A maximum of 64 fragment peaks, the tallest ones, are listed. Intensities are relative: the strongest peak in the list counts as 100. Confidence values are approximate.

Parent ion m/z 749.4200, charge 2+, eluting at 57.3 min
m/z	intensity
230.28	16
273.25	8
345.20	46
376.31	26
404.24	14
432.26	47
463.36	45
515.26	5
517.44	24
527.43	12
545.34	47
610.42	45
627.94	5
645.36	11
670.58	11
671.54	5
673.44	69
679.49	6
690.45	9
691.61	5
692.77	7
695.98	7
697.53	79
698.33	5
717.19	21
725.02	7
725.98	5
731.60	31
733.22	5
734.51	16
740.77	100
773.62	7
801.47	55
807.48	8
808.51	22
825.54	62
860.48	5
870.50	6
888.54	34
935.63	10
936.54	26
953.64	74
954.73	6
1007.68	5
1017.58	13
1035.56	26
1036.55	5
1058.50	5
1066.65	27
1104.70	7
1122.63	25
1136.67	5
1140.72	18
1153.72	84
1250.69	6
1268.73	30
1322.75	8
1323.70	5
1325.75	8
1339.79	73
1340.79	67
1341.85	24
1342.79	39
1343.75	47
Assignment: (tmt)-DSIQQSFSK(tmt)
Assignment confidence: 0.99
Could also be: none found
Mods: a TMT 6/10/11-plex tag on the N-terminus and a TMT 6/10/11-plex tag on K9 | Chemical formula: C60[13C]8H110N14[15N]2O21 | Explained intensity: 68% | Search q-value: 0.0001 | Species: Homo sapiens
Peak assignments: 345.20 is b1 | 376.31 is y1 | 404.24 is a2 | 432.26 is b2 | 463.36 is y2 | 517.44 is a3 | 527.43 is b3-H2O | 545.34 is b3 | 610.42 is y3 | 645.36 is a4 | 673.44 is b4 | 679.49 is y4-H2O | 697.53 is y4 | 698.33 is y4 M+1 | 740.77 is precursor-H2O(2+) | 801.47 is b5 | 807.48 is y5-H2O | 808.51 is y5-NH3 | 825.54 is y5 | 860.48 is a6 | 870.50 is b6-H2O | 888.54 is b6 | 935.63 is y6-H2O | 936.54 is y6-NH3 | 953.64 is y6 | 954.73 is y6 M+1 | 1007.68 is a7 | 1017.58 is b7-H2O | 1035.56 is b7 | 1036.55 is b7 M+1 | 1066.65 is y7 | 1104.70 is b8-H2O | 1122.63 is b8 | 1136.67 is y8-NH3 | 1153.72 is y8

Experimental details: The biological material was derived from Homo sapiens. Conditions of this sample: run type: fraction series; strain: Jurkat; material: cells; health: T-cell acute lymphoblastic leukemia cell line; time: 4 hours; tmt channels: vehicle (DMSO) x3, ALV1 1 µM, ALV2 1 µM; fraction: 12. Protease: trypsin. Measured on Orbitrap Fusion Lumos (CID). Fragment m/z values are accurate only to about 0.5.